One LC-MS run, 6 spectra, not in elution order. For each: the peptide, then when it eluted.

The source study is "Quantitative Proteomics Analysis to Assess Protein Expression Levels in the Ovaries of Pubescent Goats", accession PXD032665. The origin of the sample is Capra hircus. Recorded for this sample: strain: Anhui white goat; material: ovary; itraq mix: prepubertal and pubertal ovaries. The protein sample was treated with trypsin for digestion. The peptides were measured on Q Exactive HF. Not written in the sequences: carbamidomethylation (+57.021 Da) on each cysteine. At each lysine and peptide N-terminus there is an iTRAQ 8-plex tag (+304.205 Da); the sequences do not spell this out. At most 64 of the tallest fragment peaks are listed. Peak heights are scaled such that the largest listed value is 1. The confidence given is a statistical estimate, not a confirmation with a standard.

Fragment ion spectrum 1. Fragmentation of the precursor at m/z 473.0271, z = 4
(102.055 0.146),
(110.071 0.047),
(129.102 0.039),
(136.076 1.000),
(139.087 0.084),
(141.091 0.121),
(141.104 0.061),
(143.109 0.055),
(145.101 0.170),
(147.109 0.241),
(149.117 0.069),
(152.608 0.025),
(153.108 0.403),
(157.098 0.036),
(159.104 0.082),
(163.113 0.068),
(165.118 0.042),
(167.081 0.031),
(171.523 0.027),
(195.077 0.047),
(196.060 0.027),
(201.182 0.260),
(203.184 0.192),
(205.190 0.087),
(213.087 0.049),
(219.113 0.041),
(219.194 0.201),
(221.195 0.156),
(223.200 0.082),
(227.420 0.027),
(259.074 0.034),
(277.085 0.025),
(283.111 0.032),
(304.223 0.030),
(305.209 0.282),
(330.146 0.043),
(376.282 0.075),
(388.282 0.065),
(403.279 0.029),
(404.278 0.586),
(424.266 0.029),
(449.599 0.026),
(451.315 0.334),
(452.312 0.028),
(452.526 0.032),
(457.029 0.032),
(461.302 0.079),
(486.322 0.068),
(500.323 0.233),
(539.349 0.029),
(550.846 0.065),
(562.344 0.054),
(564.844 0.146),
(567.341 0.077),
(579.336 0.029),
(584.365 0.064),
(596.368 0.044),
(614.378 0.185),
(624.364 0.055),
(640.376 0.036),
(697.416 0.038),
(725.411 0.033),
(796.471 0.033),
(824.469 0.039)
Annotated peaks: y1 at 451.315; y2 at 614.378; b1 at 404.278; b2 at 567.341; b3^2 at 500.323; b4^2 at 564.844; y2-H2O at 596.368; y3-CH4SO at 697.416; a1 at 376.282; a2 at 539.349; p-CH4SO^4 at 457.029; int. YKE at 725.411; Imm-E at 102.055; Imm-Y at 136.076; tag ion at 305.209
Leading candidate: VYKEM[+15.9949]YK
How sure: confident, 99%
RT (min): 27.9

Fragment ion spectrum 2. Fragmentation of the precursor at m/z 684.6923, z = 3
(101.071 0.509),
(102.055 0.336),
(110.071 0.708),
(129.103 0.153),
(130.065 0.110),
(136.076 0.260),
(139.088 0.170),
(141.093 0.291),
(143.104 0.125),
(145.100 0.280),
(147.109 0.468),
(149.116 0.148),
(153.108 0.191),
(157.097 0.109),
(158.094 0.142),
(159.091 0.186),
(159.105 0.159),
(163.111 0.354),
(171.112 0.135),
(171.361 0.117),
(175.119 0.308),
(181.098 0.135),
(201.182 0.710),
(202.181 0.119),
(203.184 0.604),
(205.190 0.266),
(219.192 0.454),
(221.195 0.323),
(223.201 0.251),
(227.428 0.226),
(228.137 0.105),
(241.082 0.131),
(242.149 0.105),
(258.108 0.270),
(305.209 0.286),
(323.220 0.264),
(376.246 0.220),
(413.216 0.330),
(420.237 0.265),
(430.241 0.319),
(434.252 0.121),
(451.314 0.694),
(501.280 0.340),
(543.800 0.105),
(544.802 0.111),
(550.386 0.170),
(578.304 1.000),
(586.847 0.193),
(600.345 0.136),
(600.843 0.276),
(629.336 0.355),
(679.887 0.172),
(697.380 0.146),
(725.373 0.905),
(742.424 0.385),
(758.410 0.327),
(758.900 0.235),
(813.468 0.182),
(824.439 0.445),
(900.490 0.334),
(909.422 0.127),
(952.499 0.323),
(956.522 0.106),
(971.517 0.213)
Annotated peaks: y1 at 175.119; y4 at 430.241; y5 at 501.280; y6 at 629.336; y7 at 742.424; y8 at 813.468; y9 at 900.490; y10 at 971.517; b1 at 376.246; b3 at 578.304; b4 at 725.373; b5 at 824.439; b6 at 952.499; y1-NH3 at 158.094; y4-NH3 at 413.216; a4 at 697.380; Imm-Q at 101.071; Imm-E at 102.055
Leading candidate: ASDFVQEASALQAPGTR
How sure: confident, 99%
RT (min): 45.9

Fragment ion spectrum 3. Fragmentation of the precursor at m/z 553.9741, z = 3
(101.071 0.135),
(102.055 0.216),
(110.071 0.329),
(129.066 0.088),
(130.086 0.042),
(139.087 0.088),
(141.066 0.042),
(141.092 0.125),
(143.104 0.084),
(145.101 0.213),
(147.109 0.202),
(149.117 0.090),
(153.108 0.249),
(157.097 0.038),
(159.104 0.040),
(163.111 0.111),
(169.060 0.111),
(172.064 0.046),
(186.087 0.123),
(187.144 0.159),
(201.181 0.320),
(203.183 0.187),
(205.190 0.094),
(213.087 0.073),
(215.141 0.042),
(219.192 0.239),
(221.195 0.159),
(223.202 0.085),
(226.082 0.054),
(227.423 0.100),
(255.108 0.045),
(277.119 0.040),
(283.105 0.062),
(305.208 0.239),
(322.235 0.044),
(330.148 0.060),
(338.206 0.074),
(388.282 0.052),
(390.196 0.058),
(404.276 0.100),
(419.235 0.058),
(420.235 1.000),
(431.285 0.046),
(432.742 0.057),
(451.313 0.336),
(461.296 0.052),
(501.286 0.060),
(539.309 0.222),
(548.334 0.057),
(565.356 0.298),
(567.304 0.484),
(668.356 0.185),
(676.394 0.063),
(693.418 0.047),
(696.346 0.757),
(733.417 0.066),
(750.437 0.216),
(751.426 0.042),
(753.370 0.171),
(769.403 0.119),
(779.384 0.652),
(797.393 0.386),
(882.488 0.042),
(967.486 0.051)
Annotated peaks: y1 at 451.313; y2 at 565.356; y3 at 693.418; y4 at 750.437; b1 at 420.235; b2 at 567.304; b3 at 696.346; b4 at 797.393; b6 at 967.486; y2-NH3 at 548.334; y3-NH3 at 676.394; y4-NH3 at 733.417; b4-H2O at 779.384; a2 at 539.309; a3 at 668.356; a4 at 769.403; int. GQ at 186.087; Imm-Q at 101.071; Imm-E at 102.055; tag ion at 305.208
Leading candidate: DFETIGQNK
How sure: confident, 99%
RT (min): 33.6

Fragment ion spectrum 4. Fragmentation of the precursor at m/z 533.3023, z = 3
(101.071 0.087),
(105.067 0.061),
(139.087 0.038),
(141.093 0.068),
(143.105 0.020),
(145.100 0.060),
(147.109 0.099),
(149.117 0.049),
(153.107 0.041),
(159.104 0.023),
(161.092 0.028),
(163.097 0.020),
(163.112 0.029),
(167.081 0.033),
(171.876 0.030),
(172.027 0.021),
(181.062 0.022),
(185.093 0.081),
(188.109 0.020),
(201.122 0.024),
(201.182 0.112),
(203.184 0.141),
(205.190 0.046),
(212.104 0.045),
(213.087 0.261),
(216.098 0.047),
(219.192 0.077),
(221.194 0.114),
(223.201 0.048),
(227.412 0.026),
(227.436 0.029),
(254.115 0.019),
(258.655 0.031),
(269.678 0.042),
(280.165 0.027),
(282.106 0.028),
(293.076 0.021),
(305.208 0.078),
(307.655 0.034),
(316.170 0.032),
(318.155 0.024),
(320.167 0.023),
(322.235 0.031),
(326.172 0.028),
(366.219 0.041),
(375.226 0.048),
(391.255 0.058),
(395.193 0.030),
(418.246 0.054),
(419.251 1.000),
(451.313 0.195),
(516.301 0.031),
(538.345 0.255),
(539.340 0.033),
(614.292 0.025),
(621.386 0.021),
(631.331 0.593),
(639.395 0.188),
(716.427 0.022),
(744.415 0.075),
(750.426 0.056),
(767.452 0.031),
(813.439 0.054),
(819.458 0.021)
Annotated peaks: y1 at 451.313; y2 at 538.345; y2^2 at 269.678; y3 at 639.395; y4 at 767.452; b1 at 419.251; b2 at 516.301; b3 at 631.331; b4 at 744.415; y3-H2O at 621.386; y4-NH3 at 750.426; y4-H2O^2 at 375.226; b5-H2O at 813.439; a1 at 391.255; int. PD-CO at 185.093; int. LS at 201.122; int. PD at 213.087; int. SQ at 216.098; Imm-Q at 101.071; tag ion at 305.208
Leading candidate: NPDLSQTSK
How sure: confident, 99%
RT (min): 25.1

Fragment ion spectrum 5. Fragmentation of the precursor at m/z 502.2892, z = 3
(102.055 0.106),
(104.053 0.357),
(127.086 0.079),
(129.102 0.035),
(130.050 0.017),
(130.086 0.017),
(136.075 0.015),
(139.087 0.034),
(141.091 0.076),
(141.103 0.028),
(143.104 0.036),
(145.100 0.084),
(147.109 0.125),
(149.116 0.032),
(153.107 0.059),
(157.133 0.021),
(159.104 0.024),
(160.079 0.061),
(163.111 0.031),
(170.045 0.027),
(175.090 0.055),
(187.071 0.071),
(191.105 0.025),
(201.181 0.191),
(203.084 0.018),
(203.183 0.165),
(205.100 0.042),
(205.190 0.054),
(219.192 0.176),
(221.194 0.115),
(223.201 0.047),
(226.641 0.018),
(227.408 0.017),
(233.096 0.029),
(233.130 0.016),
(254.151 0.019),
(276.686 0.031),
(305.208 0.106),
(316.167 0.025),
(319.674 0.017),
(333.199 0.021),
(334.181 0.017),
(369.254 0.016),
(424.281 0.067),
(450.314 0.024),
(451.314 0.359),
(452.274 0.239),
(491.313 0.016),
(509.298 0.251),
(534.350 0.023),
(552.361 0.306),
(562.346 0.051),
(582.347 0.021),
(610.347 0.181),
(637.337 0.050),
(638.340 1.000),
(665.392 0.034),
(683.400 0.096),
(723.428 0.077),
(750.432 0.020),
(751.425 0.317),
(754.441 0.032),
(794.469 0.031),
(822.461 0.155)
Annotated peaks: y1 at 451.314; y2 at 552.361; y2^2 at 276.686; y3 at 683.400; y4 at 754.441; b1 at 452.274; b2 at 509.298; b3 at 638.340; b4 at 751.425; b5 at 822.461; y2-H2O at 534.350; y3-H2O at 665.392; y3-H2O^2 at 333.199; a1 at 424.281; a3 at 610.347; a4 at 723.428; a5 at 794.469; int. AM-CO at 175.090; int. GE at 187.071; int. AM at 203.084; int. MT-CO at 205.100; int. MT at 233.096; int. LAM at 316.167; Imm-E at 102.055; Imm-M at 104.053; tag ion at 305.208
Leading candidate: FGELAMTK
How sure: confident, 99%
RT (min): 43.8

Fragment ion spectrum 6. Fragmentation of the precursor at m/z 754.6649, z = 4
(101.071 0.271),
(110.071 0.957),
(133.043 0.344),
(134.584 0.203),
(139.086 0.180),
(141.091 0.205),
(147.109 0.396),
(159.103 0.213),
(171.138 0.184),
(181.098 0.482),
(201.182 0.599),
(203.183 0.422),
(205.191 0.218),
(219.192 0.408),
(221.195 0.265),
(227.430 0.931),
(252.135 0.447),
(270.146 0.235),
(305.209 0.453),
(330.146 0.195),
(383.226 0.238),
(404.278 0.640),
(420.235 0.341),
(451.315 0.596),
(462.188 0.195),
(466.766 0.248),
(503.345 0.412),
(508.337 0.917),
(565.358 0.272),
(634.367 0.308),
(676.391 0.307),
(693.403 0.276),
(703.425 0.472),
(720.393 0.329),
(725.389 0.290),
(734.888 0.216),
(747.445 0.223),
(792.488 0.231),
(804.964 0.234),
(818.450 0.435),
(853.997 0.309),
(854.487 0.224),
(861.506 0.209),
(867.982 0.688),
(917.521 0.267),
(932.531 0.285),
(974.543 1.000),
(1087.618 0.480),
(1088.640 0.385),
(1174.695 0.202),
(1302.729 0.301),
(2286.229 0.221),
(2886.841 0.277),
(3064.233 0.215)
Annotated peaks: y1 at 451.315; y2 at 508.337; y4 at 725.389; b1 at 420.235; b3 at 634.367; b4 at 747.445; b6 at 932.531; b9 at 1302.729; b10^2 at 720.393; b12^2 at 818.450; b13^2 at 867.982; b14^2 at 917.521; Imm-Q at 101.071; Imm-H at 110.071; Imm-C(cam) at 133.043; tag ion at 305.209
Leading candidate: DTILNAIEQHPVVVIAGDTGCGK
How sure: confident, 99%
Probable co-eluting peptide: VVAEVGDIPTALVQNK (3+, m/z 754.45): b2 at 503.345; y2 at 565.358; b4 at 703.425; y4 at 792.488; b7 at 974.543; b8 at 1087.618
RT (min): 54.2